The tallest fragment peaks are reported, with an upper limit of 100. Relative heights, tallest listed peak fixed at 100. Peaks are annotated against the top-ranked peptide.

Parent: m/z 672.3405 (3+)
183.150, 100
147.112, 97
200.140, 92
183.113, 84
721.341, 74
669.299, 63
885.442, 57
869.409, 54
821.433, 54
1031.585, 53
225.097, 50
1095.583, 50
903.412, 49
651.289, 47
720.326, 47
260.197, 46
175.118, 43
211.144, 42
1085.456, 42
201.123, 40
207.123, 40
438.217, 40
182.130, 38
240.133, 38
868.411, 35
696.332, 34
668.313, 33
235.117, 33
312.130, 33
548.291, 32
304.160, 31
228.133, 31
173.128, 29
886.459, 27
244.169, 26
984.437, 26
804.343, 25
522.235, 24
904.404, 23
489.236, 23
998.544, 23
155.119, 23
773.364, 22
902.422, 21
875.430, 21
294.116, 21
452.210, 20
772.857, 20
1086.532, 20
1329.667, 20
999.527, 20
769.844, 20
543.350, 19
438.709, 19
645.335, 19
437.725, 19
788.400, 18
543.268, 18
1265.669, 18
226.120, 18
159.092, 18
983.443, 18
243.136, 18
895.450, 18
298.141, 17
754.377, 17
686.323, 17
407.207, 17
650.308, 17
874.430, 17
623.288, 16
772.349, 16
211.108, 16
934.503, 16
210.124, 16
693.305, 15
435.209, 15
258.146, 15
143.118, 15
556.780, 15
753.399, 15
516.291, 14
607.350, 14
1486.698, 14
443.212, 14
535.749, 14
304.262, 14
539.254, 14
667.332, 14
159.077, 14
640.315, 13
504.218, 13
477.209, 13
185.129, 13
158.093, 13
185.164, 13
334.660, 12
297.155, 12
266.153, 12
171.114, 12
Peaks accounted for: 147.112 -> y1+ +K, 260.197 -> y2+ +L, 607.350 -> y5+ +M(ox)SL, 885.442 -> y7+ +YD, 1095.583 -> y9+ +PL, 548.291 -> y9++, 1329.667 -> y11+ +PH, 228.133 -> b2+ +QV, 539.254 -> b5+ +SHS, 686.323 -> b6+ +F, 543.350 -> y5-CH4SO+, 821.433 -> y7-CH4SO+, 868.411 -> y7-NH3+, 516.291 -> y9-CH4SO++, 210.124 -> b2-H2O+, 211.108 -> b2-NH3+, 297.155 -> b3-H2O+, 298.141 -> b3-NH3+, 522.235 -> b5-NH3+, 668.313 -> b6-H2O+, 669.299 -> b6-NH3+, 334.660 -> b6-H2O++, 902.422 -> b8-H2O+, 903.412 -> b8-NH3+, 452.210 -> b8-NH3++, 556.780 -> b10-H2O++, 696.332 -> b12-NH3++, 769.844 -> b13-NH3++, 869.409 -> b15-H2O++, 200.140 -> a2+, 312.130 -> SHS internal, 489.236 -> PLYD internal
Best match: QVSHSFPHPLYDM(ox)SLLK
Confidence: 99%
Chemical formula: C92H139N23O26S; Monoisotopic mass: 2013.9982 Da; Backbone bonds with an ion: 8 of 16; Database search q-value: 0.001; Protein match: Prostate-specific antigen (KLK3, P07288); Protein positions: 91-107; Organism: Homo sapiens; Specificity: one end was not made by the enzyme

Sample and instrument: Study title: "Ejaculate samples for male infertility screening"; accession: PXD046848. The sample originates from Homo sapiens. The study compares the proteome of whole ejaculate with the proteomes of seminal plasma and spermatozoa separated from the same ejaculate. The aim is to judge whether ejaculate can serve as a simple specimen for protein markers of male fertility. Semen came from three healthy normozoospermic fertile donors; each fraction was measured by label-free shotgun proteomics with technical replicate injections. Conditions of this sample: material: whole ejaculate; clinical group: healthy normozoospermic fertile. Digest: trypsin. MS/MS acquired on Q Exactive HF.